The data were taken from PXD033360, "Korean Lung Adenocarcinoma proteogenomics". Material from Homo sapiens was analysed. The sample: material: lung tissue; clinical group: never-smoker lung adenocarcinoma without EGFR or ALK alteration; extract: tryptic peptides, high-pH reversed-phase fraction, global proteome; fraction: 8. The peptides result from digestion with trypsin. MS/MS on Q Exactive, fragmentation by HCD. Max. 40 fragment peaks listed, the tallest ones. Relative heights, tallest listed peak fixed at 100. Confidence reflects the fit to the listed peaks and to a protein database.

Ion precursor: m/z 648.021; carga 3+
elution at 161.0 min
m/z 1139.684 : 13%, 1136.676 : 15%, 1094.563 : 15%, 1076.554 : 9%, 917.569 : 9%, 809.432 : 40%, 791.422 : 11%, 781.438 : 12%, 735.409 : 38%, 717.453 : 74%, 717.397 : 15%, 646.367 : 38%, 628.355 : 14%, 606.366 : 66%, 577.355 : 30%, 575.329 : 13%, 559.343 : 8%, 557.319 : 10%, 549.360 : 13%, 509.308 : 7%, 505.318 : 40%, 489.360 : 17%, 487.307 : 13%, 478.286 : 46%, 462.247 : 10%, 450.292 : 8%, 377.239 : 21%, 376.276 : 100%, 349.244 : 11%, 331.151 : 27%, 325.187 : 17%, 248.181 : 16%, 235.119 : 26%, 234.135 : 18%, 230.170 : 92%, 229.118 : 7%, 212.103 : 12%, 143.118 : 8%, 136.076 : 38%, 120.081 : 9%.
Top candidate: HPNILAYIDGLETEK[+229.1629]
Estimated probability: 99%
Mods: a TMT 6/10/11-plex tag on K15
Formula: C85[13C]4H141N20[15N]O27
Cleavages seen: 10 of 14
Protein match: N-terminal kinase-like protein (SCYL1, Q96KG9)
Residues: 73-87
Protein's organism: Homo sapiens
Precursor neutral mass: 1941.041 Da
Order not shown by the fragments: H1-P2, N3-I4, I8-G10
Peaks accounted for:
| m/z | ion |
|---|---|
| 136.076 | Y immonium |
| 212.103 | int. PN |
| 229.118 | int. ID |
| 230.170 | tag ion |
| 235.119 | b(2) |
| 325.187 | int. PNI |
| 331.151 | b(3)-18 |
| 376.276 | y(1) |
| 462.247 | b(4) |
| 487.307 | y(2)-18 |
| 505.318 | y(2) |
| 509.308 | int. PNILA |
| 557.319 | b(5)-18 |
| 575.329 | b(5) |
| 606.366 | y(3) |
| 628.355 | b(6)-18 |
| 646.367 | b(6) |
| 717.397 | y(4)-18 |
| 735.409 | y(4) |
| 781.438 | a(7) |
| 791.422 | b(7)-18 |
| 809.432 | b(7) |
| 1076.554 | b(10)-18 |
| 1094.563 | b(10) |